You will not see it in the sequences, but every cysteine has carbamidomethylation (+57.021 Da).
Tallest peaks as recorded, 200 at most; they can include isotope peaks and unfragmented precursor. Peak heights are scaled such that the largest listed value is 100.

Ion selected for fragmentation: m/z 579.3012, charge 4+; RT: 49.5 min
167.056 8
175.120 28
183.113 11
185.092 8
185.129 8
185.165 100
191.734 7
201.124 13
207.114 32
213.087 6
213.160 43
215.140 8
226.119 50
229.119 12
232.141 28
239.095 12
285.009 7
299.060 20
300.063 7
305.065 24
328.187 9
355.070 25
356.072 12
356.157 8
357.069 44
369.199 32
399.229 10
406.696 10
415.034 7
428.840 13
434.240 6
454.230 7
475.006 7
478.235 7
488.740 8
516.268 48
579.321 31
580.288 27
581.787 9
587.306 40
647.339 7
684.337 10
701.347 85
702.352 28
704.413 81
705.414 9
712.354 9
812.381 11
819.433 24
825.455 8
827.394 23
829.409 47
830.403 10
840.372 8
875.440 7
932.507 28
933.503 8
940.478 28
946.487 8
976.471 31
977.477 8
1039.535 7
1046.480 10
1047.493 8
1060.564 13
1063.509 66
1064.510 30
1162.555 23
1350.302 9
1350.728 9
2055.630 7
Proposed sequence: VLDPSGNKVEIVSFQNAFHGR
Probability correct: 99%
Theoretical neutral mass: 2313.1866 Da
Precursor error: -4.7 ppm
Matched intensity: 50%
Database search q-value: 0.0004
Protein: acetylornithine transaminase (SMACR_04149, A0A8S8ZNZ3)
Position in protein: 175-195
Measured neutral mass: 2313.176 Da
Peak labels: 175.120 y_1, 185.092 int. PS, 185.165 a_2, 201.124 int. LD-CO, 213.087 int. DP, 213.160 b_2, 229.119 int. LD, 232.141 y_2, 328.187 b_3, 356.157 int. PSGN, 369.199 y_3, 406.696 y_7-NH3²⁺, 488.740 y_8²⁺, 516.268 y_4, 581.787 y_10²⁺, 587.306 y_5, 701.347 y_6, 702.352 y_6+i, 812.381 y_7-NH3, 829.409 y_7, 976.471 y_8, 977.477 y_8+i, 1039.535 b_10, 1046.480 y_9-NH3, 1047.493 y_9-NH3+i, 1063.509 y_9, 1064.510 y_9+i

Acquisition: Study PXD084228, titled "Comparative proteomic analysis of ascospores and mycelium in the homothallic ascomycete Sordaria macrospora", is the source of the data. Species of origin: Sordaria macrospora. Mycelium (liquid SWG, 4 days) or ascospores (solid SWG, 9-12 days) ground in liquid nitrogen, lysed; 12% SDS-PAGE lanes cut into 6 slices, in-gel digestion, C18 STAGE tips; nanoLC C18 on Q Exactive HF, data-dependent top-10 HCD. The sample: genotype: wild type; medium: SWG medium. The protease here was trypsin. Mass spectrometer Q Exactive HF, fragmentation HCD.